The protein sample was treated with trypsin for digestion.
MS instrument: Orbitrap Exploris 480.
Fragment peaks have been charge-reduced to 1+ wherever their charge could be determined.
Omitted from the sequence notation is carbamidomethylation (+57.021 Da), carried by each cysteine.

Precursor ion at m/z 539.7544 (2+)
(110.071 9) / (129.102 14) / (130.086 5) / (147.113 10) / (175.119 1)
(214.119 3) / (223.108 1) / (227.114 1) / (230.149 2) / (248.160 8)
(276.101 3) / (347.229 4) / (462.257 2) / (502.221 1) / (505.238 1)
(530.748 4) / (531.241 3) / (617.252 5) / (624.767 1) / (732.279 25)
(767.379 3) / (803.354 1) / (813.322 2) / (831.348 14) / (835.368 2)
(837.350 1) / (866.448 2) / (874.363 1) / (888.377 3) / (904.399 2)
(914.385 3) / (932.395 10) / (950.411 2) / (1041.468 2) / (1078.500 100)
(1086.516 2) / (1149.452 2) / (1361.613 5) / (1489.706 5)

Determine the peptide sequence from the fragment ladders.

From precursor m/z 539.7544 and charge 2+, the neutral mass comes to 1077.494 Da.

y ladder (C-terminus first), start = water + proton (19.018):
y1 147.113: +128.095 = K
y2 248.160: +101.047 = T
y3 347.229: +99.069 = V
y4 462.257: +115.028 = D
y 835.368: +373.111 = a stretch that the mass alone does not identify
How far from the last y ion to MH+? 243.13 = possibly D + K, or R + S (order not shown)

With a proton (1.007) as the starting point, the b ladder from the N-terminus reads:
b 502.221: +501.214 = a stretch that the mass alone does not identify
b 617.252: +115.031 = D
b 732.279: +115.027 = D
b 831.348: +99.069 = V
b 932.395: +101.047 = T
From: last b ion; to: whole peptide (MH+ - H2O); difference: 128.10 = K

Between the cleavages of b 502.221 and y 835.368, by the precursor mass: 258.08 = tentatively E + E

Combined: (243.13 Da)(258.08 Da)DDVTK. These steps give only the mass of each gap.

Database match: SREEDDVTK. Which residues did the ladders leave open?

SR weighs 243.133, for the gap of 243.13.
EE weighs 258.085, for the gap of 258.08.
Calculated mass 1077.494 Da; observed 1077.494 Da.

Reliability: 0.99
Peak identities: [(147.113, "y1"), (248.160, "y2"), (347.229, "y3"), (462.257, "y4"), (835.368, "y7"), (502.221, "b4"), (617.252, "b5"), (732.279, "b6"), (831.348, "b7"), (932.395, "b8"), (129.102, "y1-H2O"), (130.086, "y1-NH3"), (230.149, "y2-H2O"), (227.114, "b2-NH3"), (914.385, "b8-H2O"), (803.354, "a7"), (904.399, "a8"), (530.748, "precursor-H2O^2"), (531.241, "precursor-NH3^2"), (1078.500, "precursor")]